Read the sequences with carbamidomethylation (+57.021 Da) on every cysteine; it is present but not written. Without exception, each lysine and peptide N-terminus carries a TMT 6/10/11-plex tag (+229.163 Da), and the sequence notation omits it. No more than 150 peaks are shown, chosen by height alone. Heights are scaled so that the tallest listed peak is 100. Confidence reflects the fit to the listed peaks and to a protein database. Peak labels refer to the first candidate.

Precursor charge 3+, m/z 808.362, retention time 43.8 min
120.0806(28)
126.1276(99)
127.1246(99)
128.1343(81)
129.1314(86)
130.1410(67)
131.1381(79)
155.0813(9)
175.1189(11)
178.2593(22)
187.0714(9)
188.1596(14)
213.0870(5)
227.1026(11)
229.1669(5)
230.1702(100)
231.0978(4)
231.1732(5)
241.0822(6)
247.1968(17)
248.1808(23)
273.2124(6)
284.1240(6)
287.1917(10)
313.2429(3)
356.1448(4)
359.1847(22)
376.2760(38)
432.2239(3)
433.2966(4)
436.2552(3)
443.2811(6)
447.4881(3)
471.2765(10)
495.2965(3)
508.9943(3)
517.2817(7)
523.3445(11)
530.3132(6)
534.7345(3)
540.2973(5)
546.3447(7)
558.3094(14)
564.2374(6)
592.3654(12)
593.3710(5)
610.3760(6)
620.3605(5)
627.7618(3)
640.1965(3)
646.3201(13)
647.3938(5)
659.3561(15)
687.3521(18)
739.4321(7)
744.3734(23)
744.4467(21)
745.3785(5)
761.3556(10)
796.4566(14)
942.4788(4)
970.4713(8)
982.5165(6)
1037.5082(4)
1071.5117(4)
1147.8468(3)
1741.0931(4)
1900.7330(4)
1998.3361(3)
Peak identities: y1+ = 376.2760; y2+ = 523.3445; b1+ = 287.1917; b3+ = 471.2765; b4+ = 558.3094; b5+ = 687.3521; b6+ = 744.3734; b8+ = 970.4713; b16+ = 1900.7330; y3-H3PO4+ = 592.3654; y4-H3PO4+ = 739.4321; y5-H3PO4+ = 796.4566; y7-H3PO4+ = 982.5165; b4-H2O+ = 540.2973; a3+ = 443.2811; a4+ = 530.3132; a5+ = 659.3561; a8+ = 942.4788; int EGP = 284.1240; int PEE = 356.1448; imm F = 120.0806; cleaved tag = 230.1702; reporter = 126.1276; reporter = 127.1246; reporter = 128.1343; reporter = 129.1314; reporter = 130.1410; reporter = 131.1381; cleaved tag iso1 = 231.1732; y3-H3PO4+ iso1 = 593.3710; b6+ iso1 = 745.3785
Candidates, best first:
* GPSSEGPEEEDGEGFS[+79.9663]FK, high
PTMs: phosphorylation on S16; Calculated mass: 2422.0619 Da; Explained intensity: 75%; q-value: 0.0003; Organism: Homo sapiens; Precursor neutral mass: 2422.064 Da

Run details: Sample: Homo sapiens. The study asks how the orphan receptor GPR146 shapes protein abundance and phosphorylation signalling in human SGBS preadipocytes. Control and GPR146 knockdown cells (three replicates each) were multiplexed with TMT6plex and analysed as total proteome input and as TiO2-enriched phosphopeptides, each fractionated by high-pH reversed phase. Recorded for this sample: strain: SGBS; material: preadipocyte cells; extract: TiO2-enriched phosphopeptides; multiplexed conditions: control and GPR146 knockdown, 3 replicates each. Enzyme: trypsin. The instrument was Orbitrap Fusion Lumos, and the fragmentation method was HCD.